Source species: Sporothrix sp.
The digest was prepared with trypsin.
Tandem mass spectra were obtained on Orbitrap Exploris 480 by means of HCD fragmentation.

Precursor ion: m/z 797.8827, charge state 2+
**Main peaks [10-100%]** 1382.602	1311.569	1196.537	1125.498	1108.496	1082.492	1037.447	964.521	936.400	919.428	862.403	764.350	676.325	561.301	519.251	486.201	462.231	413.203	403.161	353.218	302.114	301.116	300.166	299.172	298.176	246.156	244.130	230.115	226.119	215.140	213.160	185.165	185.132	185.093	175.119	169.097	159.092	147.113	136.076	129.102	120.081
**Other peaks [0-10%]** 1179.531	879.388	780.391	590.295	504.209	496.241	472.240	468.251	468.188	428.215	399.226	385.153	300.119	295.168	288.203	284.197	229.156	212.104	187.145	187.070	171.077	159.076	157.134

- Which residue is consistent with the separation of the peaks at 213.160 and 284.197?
  gap=71.037; residue=alanine (A); residue mass=71.037

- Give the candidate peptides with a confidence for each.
  - VLADNYGWDVTDAR	0.99

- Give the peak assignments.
  136.076: imm Y | 159.076: internal AD-CO | 159.092: imm W | 175.119: y1 | 185.165: a2 | 187.070: internal AD | 213.160: b2 | 246.156: y2 | 284.197: b3 | 301.116: internal ADN | 302.114: internal WD | 399.226: b4 | 462.231: y4 | 496.241: b5-NH3 | 561.301: y5 | 676.325: b6 | 862.403: y7 | 919.428: b8 | 1082.492: y9 | 1196.537: y10 | 1311.569: y11 | 1382.602: y12

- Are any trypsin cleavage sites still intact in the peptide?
  There are none.

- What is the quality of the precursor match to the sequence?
  Calculation gives m/z 797.8784, hence an error of +5.3 ppm.